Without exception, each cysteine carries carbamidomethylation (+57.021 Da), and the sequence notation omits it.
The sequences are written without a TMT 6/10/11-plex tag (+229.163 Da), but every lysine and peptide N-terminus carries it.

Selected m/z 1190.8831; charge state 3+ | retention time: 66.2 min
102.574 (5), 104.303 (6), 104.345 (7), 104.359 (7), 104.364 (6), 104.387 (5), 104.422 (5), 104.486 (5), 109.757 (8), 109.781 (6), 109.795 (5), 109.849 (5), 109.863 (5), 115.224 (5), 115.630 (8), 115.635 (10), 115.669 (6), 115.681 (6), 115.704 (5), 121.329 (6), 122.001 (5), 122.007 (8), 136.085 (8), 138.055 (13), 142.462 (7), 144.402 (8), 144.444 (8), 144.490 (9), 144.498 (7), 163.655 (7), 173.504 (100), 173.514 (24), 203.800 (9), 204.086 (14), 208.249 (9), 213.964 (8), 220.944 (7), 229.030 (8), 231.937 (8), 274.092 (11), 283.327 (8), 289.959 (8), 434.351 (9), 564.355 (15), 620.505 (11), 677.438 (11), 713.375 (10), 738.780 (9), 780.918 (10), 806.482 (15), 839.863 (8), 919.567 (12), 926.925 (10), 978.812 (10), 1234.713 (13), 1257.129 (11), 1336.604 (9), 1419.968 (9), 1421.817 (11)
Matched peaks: 564.355 y(3) | 677.438 y(4) | 806.482 y(5) | 919.567 y(6) | 1234.713 y(9)
Assignment: GTEEGGEEEDDEEM[Oxidation]DPQTIDSLIELSTK
Reliability: about even, 45%
Other possibilities: GTEEGGEEEDDEEMDP[Oxidation]QTIDSLIELSTK - less likely, 10%
The fragments leave the site open.
Observed mass: 3569.627 Da

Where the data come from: The biological material was derived from Homo sapiens. Sample details: material: pituitary tumour tissue; clinical group: non-functioning pituitary tumour; extract: TiO2 phosphopeptide enrichment; tmt channels: non-invasive/non-recurrent (126), invasive (127, 129), recurrent (130); fraction: bRPLC fraction 7. Proteins were cut into peptides with trypsin. Fragment spectra were generated by HCD and measured on LTQ Orbitrap.